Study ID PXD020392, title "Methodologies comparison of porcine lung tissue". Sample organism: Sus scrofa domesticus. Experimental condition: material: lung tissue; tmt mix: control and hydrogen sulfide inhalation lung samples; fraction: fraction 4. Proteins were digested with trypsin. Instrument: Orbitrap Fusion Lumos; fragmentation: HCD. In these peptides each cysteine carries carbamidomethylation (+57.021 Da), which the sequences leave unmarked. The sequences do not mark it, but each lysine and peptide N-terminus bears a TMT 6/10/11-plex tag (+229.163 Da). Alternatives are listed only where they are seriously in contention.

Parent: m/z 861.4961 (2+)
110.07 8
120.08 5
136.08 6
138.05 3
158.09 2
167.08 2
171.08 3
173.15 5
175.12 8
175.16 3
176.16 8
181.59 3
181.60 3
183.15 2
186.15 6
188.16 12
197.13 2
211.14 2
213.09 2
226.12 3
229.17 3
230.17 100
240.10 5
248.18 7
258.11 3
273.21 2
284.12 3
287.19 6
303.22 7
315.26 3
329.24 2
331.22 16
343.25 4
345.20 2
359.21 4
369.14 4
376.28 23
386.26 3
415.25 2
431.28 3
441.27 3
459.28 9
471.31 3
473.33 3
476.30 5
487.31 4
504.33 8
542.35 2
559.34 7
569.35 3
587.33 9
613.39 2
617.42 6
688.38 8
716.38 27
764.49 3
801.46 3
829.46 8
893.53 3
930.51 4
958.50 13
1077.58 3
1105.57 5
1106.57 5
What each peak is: y1 +K (376.28), y2 +Q (504.33), y3 +L (617.42), y4 +F (764.49), y5 +E (893.53), b1 +T (331.22), b2 +Q (459.28), b3 +Q (587.33), b4 +E (716.38), b5 +I (829.46), b6 +E (958.50), b7 +F (1105.57), y2-NH3 (487.31), b2-H2O (441.27), a1 (303.22), a2 (431.28), a3 (559.34), a4 (688.38), a5 (801.46), a6 (930.51), a7 (1077.58), immonium F (120.08), cleaved tag (230.17), b7 13C (1106.57)
Sequence: TQQEIEFLQK
Reliability: almost certain, 99%
Also possible: none
Modifications: only the fixed ones; Elemental formula: C72[13C]8H130N16[15N]2O23; Theoretical neutral mass: 1720.9765 Da; Precursor error: +0.6 ppm; Cleavages seen: 9 of 9; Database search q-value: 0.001; Specificity: one end was not made by the enzyme